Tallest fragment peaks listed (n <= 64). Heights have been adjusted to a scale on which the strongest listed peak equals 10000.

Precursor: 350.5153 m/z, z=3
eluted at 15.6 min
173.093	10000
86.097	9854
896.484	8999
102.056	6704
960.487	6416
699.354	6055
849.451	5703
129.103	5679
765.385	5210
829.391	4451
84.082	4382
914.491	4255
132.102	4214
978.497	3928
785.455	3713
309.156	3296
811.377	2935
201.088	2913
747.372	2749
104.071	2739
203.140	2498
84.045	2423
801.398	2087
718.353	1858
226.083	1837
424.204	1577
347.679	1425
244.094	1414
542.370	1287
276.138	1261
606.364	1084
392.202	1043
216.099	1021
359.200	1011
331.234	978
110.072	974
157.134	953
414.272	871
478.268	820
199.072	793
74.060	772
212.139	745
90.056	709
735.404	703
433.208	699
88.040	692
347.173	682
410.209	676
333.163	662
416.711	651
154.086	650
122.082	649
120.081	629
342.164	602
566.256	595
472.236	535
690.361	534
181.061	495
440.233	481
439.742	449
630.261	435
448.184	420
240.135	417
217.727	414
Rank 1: AENEKM(+15.99)KAI
Estimated probability: 99%
Modifications: oxidation on M6
Precursor error: +1.7 ppm
Cleavages seen: 8 of 8
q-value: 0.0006
Organism: Homo sapiens
Neutral mass: 1048.524 Da
Order not fixed by the main ion series: none
Assigned peaks:
mz,ion
173.093,a2
86.097,imm L/I
102.056,imm E
960.487,y8-H2O
849.451,y7
829.391,b7-H2O
84.082,imm K-NH3
914.491,y8-CH4SO
132.102,y1
978.497,y8
785.455,y7-CH4SO
201.088,b2
203.140,y2
84.045,imm E-H2O
424.204,b7^2+
542.370,y5-CH4SO
606.364,y5
359.200,y6-H2O^2+
331.234,y3
414.272,y4-CH4SO
478.268,y4
735.404,y6
347.173,internal M(+15.99)KA
416.711,y7-NH3^2+

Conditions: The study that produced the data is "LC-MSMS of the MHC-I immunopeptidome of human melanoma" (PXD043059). Origin (species): Homo sapiens. Sample details: extract: MHC class I immunoprecipitated peptides. Note that the peptides were measured with no protease digestion. The data come from orbitrap.